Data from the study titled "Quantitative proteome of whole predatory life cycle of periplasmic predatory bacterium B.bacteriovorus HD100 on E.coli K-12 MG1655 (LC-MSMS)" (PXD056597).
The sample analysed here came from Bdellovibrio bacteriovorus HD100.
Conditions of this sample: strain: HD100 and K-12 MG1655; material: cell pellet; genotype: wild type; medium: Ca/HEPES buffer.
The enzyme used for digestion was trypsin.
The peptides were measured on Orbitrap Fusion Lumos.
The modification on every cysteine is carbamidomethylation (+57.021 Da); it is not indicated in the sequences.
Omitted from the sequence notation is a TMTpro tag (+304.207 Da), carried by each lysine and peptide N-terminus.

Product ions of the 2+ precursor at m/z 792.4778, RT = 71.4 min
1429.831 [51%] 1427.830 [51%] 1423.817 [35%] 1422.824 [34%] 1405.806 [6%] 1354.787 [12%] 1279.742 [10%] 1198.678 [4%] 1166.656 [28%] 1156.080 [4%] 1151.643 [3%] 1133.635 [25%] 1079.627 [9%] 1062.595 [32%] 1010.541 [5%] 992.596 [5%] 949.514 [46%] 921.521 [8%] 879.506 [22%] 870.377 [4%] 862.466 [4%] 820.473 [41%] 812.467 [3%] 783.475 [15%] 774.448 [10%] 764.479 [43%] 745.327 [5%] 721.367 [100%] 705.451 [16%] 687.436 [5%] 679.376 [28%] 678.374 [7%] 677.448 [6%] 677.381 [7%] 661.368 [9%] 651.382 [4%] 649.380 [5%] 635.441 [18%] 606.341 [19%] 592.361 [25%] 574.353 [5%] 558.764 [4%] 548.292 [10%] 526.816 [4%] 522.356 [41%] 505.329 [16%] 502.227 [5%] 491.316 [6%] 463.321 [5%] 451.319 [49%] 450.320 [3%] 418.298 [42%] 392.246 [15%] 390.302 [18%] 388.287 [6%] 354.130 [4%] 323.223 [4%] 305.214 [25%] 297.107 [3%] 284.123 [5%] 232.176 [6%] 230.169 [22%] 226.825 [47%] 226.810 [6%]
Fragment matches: 451.319 (y1), 522.356 (y2), 635.441 (y3), 764.479 (y4), 879.506 (y5), 992.596 (y6), 1079.627 (y7), 1166.656 (y8), 418.298 (b1), 505.329 (b2), 592.361 (b3), 705.451 (b4), 820.473 (b5), 949.514 (b6), 1062.595 (b7), 1133.635 (b8), 574.353 (b3-H2O), 687.436 (b4-H2O), 390.302 (a1), 677.448 (a4), 921.521 (a6), 783.475 (precursor-H2O++), 305.214 (intact tag)
Putative IDs:
1. LSSIDEIAK, probability 99%
Molecular formula: C58[13C]14H124N12[15N]4O22; Calculated monoisotopic mass: 1582.9427 Da; Matched intensity: 48%; Protein: CheW2 protein (cheW2, Q6MJF0); Position in protein: 355-363; Taxon: Bdellovibrio bacteriovorus; Observed mass: 1582.941 Da; Order not shown by the fragments: none